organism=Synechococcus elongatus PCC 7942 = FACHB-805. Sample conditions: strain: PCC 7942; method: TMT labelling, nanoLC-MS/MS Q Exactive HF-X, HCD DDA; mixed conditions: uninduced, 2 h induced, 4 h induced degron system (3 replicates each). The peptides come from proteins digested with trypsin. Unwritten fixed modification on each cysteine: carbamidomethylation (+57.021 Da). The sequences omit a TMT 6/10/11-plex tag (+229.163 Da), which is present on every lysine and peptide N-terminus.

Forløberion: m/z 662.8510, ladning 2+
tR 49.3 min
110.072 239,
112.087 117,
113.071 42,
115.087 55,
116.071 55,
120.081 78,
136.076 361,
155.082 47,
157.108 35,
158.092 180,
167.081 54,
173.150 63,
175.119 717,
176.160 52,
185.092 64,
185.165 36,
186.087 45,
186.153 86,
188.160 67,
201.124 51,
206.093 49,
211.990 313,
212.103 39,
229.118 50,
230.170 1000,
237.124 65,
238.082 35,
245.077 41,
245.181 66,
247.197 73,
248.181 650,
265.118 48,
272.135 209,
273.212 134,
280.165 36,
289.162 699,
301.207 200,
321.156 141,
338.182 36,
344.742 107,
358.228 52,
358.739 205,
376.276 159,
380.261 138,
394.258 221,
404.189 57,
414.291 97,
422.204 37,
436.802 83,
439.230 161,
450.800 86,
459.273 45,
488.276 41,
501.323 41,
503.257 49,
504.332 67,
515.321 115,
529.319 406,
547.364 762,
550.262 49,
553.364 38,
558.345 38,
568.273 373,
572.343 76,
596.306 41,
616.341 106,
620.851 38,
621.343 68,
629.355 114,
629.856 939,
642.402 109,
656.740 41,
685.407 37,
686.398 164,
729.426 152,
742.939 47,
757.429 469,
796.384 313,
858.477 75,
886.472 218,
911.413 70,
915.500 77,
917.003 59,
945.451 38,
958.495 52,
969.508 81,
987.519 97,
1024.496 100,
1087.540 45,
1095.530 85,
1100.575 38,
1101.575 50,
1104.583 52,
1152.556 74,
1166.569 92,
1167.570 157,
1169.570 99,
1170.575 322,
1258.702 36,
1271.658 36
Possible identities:
  ALDLDETYR: 0.99
PTMs: only the fixed ones; Mass error: +0.1 ppm; Matched intensity: 39%; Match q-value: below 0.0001
Assigned peaks:
* 112.087 = imm R-NH3
* 136.076 = imm Y
* 157.108 = y1-H2O
* 158.092 = y1-NH3
* 175.119 = y1
* 230.170 = cleaved tag
* 273.212 = a1
* 301.207 = b1
* 321.156 = y2-NH3
* 338.182 = y2
* 414.291 = b2
* 422.204 = y3-NH3
* 439.230 = y3
* 501.323 = a3
* 529.319 = b3
* 550.262 = y4-H2O
* 568.273 = y4
* 642.402 = b4
* 757.429 = b5
* 796.384 = y6
* 858.477 = a6
* 886.472 = b6
* 911.413 = y7
* 969.508 = b7-H2O
* 987.519 = b7
* 1024.496 = y8